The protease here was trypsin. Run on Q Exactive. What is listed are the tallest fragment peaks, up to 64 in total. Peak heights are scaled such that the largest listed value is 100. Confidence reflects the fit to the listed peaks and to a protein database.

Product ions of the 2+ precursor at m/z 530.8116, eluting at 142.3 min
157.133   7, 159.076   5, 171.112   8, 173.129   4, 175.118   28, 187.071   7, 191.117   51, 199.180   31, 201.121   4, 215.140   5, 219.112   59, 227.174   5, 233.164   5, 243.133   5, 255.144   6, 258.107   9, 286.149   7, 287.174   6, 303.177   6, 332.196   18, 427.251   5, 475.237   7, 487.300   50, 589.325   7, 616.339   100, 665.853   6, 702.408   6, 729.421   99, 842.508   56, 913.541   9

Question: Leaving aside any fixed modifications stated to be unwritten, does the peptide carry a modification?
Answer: Nope.

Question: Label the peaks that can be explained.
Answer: y1 +R 175.118, y2 +Q 303.177, y4 +AL 487.300, y5 +E 616.339, y6 +I 729.421, y7 +I 842.508, y8 +A 913.541, b2 +FA 219.112, b3 +I 332.196, y2-NH3 286.149, a2 191.117, int(II-CO) 199.180, int(IE-CO) 215.140, int(II) 227.174, int(IE) 243.133, int(AIIE) 427.251

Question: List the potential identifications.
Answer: FAIIEALQR - confident, 99%